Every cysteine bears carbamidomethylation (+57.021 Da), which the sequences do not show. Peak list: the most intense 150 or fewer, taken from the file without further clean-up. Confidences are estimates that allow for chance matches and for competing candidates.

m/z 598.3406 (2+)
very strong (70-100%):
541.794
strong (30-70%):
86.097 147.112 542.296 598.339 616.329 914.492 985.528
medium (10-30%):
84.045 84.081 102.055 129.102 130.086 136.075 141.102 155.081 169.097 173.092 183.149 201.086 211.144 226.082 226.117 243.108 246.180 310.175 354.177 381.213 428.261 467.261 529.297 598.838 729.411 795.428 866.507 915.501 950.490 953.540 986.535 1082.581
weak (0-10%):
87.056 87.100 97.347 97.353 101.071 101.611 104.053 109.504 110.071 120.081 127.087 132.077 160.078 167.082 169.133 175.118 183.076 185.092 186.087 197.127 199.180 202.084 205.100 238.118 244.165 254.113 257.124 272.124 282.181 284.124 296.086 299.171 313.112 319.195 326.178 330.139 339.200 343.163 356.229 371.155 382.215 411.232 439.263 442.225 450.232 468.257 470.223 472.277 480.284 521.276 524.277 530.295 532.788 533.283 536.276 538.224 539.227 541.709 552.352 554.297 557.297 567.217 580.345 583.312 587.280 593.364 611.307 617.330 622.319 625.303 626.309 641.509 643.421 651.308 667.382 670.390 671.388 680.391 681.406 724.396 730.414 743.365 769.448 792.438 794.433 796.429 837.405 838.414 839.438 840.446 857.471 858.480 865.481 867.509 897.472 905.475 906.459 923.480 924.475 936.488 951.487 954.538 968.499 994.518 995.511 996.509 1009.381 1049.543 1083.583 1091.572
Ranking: {"LPAGQISGPEVK": 0.99}
Modifications: none; Molecular formula: C53H90N14O17; Theoretical neutral mass: 1194.6608 Da; Error: +4.9 ppm; Intensity explained: 63%; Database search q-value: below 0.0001; Species: Canis lupus; Observed mass: 1194.667 Da; Residues whose order the peaks leave open: P9-E10
Marked peaks:
84.045 → imm. E-H2O
84.081 → imm. K-NH3
86.097 → imm. L/I
87.100 → imm. L/I isotope
101.071 → imm. Q
102.055 → imm. E
127.087 → int GP-CO
129.102 → y1-H2O
130.086 → y1-NH3
141.102 → int PA-CO
147.112 → y1
155.081 → int GP
169.097 → int PA
183.149 → a2
186.087 → int GQ
211.144 → b2
226.117 → int PAG
246.180 → y2
257.124 → int AGQ
282.181 → b3
284.124 → int GPE
299.171 → int GQI
339.200 → b4
354.177 → int PAGQ
371.155 → int SGPE
439.263 → a5
450.232 → b5-NH3
467.261 → b5
472.277 → y4
529.297 → y5
530.295 → y5 isotope
532.788 → y11-H2O 2+
533.283 → y11-NH3 2+
541.794 → y11 2+
542.296 → y11 2+ isotope
552.352 → a6
580.345 → b6
598.339 → parent 2+
598.838 → parent 2+ isotope
616.329 → y6
617.330 → y6 isotope
724.396 → b8
729.411 → y7
730.414 → y7 isotope
857.471 → y8
858.480 → y8 isotope
897.472 → y9-NH3
914.492 → y9
915.501 → y9 isotope
950.490 → b10
951.487 → b10 isotope
968.499 → y10-NH3
985.528 → y10
986.535 → y10 isotope
1082.581 → y11
1083.583 → y11 isotope
Looks chimeric with: EAAENSLVAYK (2+, m/z 597.80): b2 201.086, b3 272.124, y2 310.175, y3 381.213, y4 480.284, y5 593.364, y6 680.391, y8 923.480, y9 994.518

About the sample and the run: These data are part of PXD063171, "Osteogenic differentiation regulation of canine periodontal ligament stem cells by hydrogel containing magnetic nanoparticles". The sample was sourced from Canis lupus lupus. Experimental condition: material: periodontal ligament stem cells. Protease for the digest: trypsin. Run on Q Exactive.